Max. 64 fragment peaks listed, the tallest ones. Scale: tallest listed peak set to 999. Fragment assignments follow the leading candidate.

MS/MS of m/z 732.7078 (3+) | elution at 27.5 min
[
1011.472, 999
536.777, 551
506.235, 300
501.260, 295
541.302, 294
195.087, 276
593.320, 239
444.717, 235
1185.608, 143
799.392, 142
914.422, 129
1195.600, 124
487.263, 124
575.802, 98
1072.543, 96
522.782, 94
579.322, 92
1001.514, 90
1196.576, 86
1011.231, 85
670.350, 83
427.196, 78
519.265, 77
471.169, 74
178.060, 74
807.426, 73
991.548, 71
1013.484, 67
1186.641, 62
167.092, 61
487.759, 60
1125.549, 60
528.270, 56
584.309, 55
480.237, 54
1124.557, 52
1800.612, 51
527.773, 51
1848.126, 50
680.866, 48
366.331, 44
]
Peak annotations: {"y5": 541.302, "y6 +E": 670.350, "y7 +E": 799.392, "y8 +D": 914.422, "y9 +P": 1011.472, "y9++": 506.235, "y10 +L": 1124.557, "y11 +A": 1195.600, "b2 +GH": 195.087, "b8++": 444.717, "b9 +I": 1001.514, "b9++": 501.260, "b10 +A": 1072.543, "b10++": 536.777, "b11++ +L": 593.320, "b10-H2O++": 527.773, "b10-NH3++": 528.270, "b11-H2O++": 584.309, "a2": 167.092, "int(PDEE)": 471.169}
Suggested sequence: GHGKLEHEIALPDEEPTAPR 90%
PTMs: none
Elemental formula: C95H150N28O32
Precursor mass error: +2.0 ppm
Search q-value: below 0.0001
Source protein: Ubiquitin carboxyl-terminal hydrolase (usp-5, A0A8D9I6U5)
Location: 570-589
Species: Caenorhabditis elegans
Observed mass: 2195.102 Da

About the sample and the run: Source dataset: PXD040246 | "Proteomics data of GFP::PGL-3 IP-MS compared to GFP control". Derived from Caenorhabditis elegans. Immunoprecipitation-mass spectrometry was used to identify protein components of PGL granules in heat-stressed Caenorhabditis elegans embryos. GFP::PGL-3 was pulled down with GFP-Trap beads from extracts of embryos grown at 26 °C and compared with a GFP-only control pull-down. Sample conditions: material: embryos; treatment: heat stress (26 °C); extract: GFP-Trap immunoprecipitation. Digest: trypsin. Instrument used: Orbitrap Exploris 480. Fragmentation used: HCD.